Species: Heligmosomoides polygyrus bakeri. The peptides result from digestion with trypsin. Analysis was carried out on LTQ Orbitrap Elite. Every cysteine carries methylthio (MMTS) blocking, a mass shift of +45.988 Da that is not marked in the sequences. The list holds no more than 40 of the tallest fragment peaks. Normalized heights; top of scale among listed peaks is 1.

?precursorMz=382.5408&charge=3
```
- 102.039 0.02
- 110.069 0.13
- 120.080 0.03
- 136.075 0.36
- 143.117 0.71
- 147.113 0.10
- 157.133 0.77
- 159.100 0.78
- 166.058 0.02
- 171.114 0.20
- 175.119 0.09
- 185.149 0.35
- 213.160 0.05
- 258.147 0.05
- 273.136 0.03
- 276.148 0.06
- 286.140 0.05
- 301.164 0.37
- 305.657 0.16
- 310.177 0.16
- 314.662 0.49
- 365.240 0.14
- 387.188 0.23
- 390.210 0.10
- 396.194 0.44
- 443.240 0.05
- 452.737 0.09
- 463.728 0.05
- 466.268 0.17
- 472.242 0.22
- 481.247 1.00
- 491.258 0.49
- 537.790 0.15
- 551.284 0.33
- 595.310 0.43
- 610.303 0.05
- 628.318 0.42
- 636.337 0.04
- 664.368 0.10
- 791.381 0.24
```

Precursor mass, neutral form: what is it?
Neutral mass: 1144.601 Da; formula: (m/z − 1.00728) × 3.

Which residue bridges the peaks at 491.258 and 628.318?
The distance between the peaks is 137.060, which fits the residue mass of histidine (H), 137.059.

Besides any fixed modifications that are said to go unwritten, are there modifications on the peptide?
No reportable modification.

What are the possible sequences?
ALGLYHTQSR
Confidence in the match: very high

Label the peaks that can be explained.
481.25 -> y8++; 157.13 -> a2; 143.12 -> internal-LG-CO; 491.26 -> y4; 314.66 -> y5++; 396.19 -> y6++; 628.32 -> y5; 136.08 -> imm Y; 791.38 -> y6; 387.19 -> y6-H2O++; 472.24 -> y8-H2O++; 171.11 -> internal-LG; 305.66 -> y5-H2O++; 537.79 -> y9++; 110.07 -> imm H; 390.21 -> y3; 452.74 -> y7++; 175.12 -> y1; 610.30 -> y5-H2O

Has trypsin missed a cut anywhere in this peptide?
None.